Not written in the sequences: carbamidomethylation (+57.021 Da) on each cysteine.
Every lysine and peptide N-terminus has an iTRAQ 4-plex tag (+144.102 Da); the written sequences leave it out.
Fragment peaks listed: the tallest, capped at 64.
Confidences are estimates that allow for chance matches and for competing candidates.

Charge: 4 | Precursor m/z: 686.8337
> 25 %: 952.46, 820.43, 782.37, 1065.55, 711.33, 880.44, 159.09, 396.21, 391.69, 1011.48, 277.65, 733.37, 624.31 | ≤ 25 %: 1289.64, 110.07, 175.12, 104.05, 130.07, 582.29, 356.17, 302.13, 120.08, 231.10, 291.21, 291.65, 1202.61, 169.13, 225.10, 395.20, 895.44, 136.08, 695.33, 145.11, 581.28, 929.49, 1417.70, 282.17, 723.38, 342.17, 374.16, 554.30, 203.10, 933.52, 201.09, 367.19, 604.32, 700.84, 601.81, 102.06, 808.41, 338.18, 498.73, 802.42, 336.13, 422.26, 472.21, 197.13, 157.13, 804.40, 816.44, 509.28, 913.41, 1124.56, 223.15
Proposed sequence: HNWEAMTEAIQSHIGSLNWGYR (prob. 99%)
Modified residues: only the fixed ones | Molecular formula: C119[13C]3H178N35[15N]O35S | Calculated mass: 2743.3047 Da | Mass error: +0.4 ppm | Matched intensity: 63% | Bond coverage: 18 of 21 | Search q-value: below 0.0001 | Stretches of unproven order: T7-I10
Annotated peaks:
* 102.06 = imm(E)
* 104.05 = imm(M)
* 110.07 = imm(H)
* 136.08 = imm(Y)
* 145.11 = cleaved tag
* 159.09 = imm(W)
* 175.12 = y1
* 201.09 = EA internal
* 203.10 = TE-CO internal
* 225.10 = SH internal
* 231.10 = TE internal
* 282.17 = b1
* 291.65 = b3++
* 302.13 = TEA internal
* 338.18 = y2
* 356.17 = b4++
* 391.69 = b5++
* 395.20 = y3
* 396.21 = b2
* 498.73 = b7-H2O++
* 554.30 = a3
* 581.28 = y4
* 582.29 = b3
* 601.81 = y10++
* 695.33 = y5
* 700.84 = y12-NH3++
* 711.33 = b4
* 782.37 = b5
* 808.41 = y6
* 895.44 = y7
* 913.41 = b6
* 952.46 = y8
* 1065.55 = y9
* 1202.61 = y10
* 1289.64 = y11
* 1417.70 = y12

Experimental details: The sample was prepared from Mus musculus. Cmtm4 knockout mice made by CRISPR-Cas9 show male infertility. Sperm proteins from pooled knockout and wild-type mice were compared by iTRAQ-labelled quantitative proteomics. Experimental condition: material: sperm; itraq mix: Cmtm4 knockout and wild type. The proteins had been digested by trypsin. These spectra were measured on Q Exactive.